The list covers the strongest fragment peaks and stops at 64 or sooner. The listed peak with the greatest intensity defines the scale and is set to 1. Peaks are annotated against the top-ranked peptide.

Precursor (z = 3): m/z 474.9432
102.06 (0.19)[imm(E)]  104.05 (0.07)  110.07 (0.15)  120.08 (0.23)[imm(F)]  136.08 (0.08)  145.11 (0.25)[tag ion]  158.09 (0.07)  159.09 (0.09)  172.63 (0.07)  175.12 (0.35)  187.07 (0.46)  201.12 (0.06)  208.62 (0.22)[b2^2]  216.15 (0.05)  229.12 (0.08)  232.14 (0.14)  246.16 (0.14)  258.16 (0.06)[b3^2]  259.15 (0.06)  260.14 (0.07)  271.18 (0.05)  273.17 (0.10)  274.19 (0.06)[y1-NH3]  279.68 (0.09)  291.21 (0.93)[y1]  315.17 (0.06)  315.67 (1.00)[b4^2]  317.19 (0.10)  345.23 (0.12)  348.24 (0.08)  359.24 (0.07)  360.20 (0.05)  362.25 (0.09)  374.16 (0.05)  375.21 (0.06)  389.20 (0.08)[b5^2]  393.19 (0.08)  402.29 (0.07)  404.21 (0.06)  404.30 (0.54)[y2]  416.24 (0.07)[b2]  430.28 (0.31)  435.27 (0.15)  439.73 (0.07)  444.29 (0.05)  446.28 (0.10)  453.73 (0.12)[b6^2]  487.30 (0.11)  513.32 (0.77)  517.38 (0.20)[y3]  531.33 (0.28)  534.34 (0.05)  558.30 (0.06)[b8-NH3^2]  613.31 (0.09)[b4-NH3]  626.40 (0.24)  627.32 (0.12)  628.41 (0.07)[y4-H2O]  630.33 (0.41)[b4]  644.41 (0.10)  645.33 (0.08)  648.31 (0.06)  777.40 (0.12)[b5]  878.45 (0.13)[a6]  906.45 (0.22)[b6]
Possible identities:
- (+144.10)-RDVDFELIK(+144.10) (prob. 99%)
Formula: C59[13C]6H107N15[15N]2O18
Calculated mass: 1421.8122 Da
Share of listed intensity explained: 47%
Bonds covered: 7 of 8
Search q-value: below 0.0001
Residues whose order the peaks leave open: R1-D2

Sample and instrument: Organism of origin: Mus musculus. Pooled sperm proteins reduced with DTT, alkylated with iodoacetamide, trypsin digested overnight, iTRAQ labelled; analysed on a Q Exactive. Experimental condition: material: sperm; itraq mix: Cmtm4 knockout and wild type. The enzyme used for digestion was trypsin. Spectra from Q Exactive.